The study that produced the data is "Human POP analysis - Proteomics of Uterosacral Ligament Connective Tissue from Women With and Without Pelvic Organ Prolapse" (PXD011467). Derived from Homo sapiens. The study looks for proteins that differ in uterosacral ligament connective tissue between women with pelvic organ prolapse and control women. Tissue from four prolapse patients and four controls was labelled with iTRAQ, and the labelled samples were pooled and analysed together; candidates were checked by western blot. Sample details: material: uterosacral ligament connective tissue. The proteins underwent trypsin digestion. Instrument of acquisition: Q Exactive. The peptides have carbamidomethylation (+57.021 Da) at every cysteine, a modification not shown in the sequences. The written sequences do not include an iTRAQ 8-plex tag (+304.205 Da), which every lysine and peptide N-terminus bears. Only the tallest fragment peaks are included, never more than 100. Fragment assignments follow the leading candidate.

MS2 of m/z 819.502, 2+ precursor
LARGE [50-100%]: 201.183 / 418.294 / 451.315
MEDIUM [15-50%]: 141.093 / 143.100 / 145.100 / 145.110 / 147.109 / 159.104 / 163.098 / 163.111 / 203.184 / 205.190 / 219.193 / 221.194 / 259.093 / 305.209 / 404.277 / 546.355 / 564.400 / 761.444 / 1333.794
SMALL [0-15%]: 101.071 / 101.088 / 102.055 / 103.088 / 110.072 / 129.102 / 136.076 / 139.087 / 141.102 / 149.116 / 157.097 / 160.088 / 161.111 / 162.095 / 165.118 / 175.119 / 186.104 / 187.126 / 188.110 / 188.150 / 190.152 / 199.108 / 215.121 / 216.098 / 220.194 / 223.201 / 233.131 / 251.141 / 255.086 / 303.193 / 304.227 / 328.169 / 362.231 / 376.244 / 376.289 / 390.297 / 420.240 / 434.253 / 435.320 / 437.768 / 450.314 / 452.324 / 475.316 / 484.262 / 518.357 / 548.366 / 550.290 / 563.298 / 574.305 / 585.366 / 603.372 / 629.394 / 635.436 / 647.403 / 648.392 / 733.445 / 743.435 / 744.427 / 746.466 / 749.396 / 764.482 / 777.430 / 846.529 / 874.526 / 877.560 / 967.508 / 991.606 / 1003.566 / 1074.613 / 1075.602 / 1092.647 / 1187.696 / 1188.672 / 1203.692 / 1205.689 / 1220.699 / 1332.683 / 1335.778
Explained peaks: {"b1": 418.294, "y1": 451.315, "tag ion": 305.209, "b2": 546.355, "b4": 761.444, "y2": 564.400, "b6": 1003.566, "y3": 635.436, "b5": 874.526, "a1": 390.297, "b7": 1074.613, "y4": 764.482, "b3": 647.403, "b8": 1187.696, "a2": 518.357, "y7": 1092.647, "a5": 846.529, "imm Q": 101.071, "y8": 1220.699, "imm E": 102.055, "b3-H2O": 629.394, "y6": 991.606, "a4": 733.445, "y8-NH3": 1203.692, "y4-H2O": 746.466, "y5": 877.560, "b4-H2O": 743.435}
Shortlist: {"LQTNIEALK": "99%"}
Matched intensity: 31%
Bond coverage: 8 of 8
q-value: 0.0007
Species: Homo sapiens
Observed mass: 1636.989 Da
Residues whose order the peaks leave open: none